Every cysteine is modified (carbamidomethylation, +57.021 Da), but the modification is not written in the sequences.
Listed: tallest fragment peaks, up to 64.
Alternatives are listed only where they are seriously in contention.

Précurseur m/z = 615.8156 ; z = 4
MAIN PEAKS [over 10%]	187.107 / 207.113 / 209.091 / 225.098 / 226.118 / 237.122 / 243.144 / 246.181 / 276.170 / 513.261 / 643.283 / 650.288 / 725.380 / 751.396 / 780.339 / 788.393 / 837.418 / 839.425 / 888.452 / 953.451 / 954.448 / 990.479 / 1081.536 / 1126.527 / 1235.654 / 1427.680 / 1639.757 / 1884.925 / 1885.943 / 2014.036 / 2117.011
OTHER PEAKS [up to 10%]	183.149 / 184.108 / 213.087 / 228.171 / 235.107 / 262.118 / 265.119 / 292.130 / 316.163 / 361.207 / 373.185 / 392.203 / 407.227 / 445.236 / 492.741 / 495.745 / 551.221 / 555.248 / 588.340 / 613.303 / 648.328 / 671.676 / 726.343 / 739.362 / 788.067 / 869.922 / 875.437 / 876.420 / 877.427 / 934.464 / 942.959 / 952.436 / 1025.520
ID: VSFNKPDSHGGVPIHHYQVDVK - 99%
Mods: none; Elemental formula: C111H166N32O32; Theoretical neutral mass: 2459.2346 Da; Error: -0.5 ppm; Explained intensity: 36%; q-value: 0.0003; Protein match: Neural cell adhesion molecule 2 (NCAM2, O15394); Residues: 514-535; Protein's organism: Homo sapiens; Neutral mass: 2459.233 Da; Order taken from the database: V1-S2, F3-N4, P6-D7, H9-G11, P13-I14, Q18-V19, V21-K22
Peak annotations:
246.18: y2
361.21: y3
588.34: y5
751.40: y6
888.45: y7
1025.52: y8
513.26: y8++
1235.65: y10
1884.93: y17
942.96: y17++
671.68: y18+++
187.11: b2
788.39: b7
875.44: b8
1126.53: b11
613.30: b12++
228.17: y2-H2O
934.46: y17-NH3++
316.16: b3-H2O
555.25: b11-NH3++
551.22: int(PDSHGG)
648.33: int(PIHHY)

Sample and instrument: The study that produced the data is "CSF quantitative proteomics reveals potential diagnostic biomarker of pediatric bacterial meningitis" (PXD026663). Organism: Homo sapiens. Experimental condition: material: cerebrospinal fluid. Protease for the digest: trypsin. The instrument used was Q Exactive. Where isotope peaks gave a fragment's charge, it was converted to its singly charged m/z.